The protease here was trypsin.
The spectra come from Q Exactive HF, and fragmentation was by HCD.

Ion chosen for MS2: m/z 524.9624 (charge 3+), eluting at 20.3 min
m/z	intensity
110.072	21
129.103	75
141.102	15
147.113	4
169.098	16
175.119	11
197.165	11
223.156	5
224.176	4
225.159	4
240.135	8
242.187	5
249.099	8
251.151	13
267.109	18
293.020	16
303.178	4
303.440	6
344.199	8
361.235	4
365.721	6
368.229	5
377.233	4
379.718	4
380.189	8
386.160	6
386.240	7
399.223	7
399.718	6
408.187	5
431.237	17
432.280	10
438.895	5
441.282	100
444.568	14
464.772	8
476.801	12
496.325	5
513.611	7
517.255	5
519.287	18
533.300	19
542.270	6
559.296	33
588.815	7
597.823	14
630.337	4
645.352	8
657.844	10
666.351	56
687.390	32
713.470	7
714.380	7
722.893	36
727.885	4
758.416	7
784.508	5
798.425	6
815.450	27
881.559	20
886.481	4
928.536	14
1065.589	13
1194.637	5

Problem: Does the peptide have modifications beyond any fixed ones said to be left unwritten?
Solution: None to report.

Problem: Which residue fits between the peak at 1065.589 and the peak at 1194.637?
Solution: The two peaks differ by 129.048; this matches glutamate (E), residue mass 129.043.

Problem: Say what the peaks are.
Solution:
- 175.119: y1+
- 303.178: y2+
- 431.237: y3+
- 559.296: y4+
- 687.390: y5+
- 344.199: y5++
- 815.450: y6+
- 928.536: y7+
- 464.772: y7++
- 1065.589: y8+
- 533.300: y8++
- 1194.637: y9+
- 597.823: y9++
- 666.351: y10++
- 444.568: y10+++
- 722.893: y11++
- 242.187: b2+
- 645.352: b5+
- 379.718: b6++
- 542.270: y4-NH3+
- 798.425: y6-NH3+
- 399.718: y6-NH3++
- 588.815: y9-H2O++
- 657.844: y10-NH3++
- 714.380: y11-NH3++
- 224.176: b2-H2O+
- 225.159: b2-NH3+
- 361.235: b3-H2O+
- 519.287: precursor-NH3+++
- 223.156: int. LH-CO
- 249.099: int. HE-H2O
- 251.151: int. LH
- 267.109: int. HE
- 517.255: int. LHEH
- 110.072: immonium H

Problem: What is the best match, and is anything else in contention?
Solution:
1. KLHEHLQKQQQR (confidence 99%)
Likely also present: PAPAAKKPAAK [z=2] - y1+ 147.113, b2+ 169.098, y4+ 386.240, y7+ 713.470, y8+ 784.508, y9+ 881.559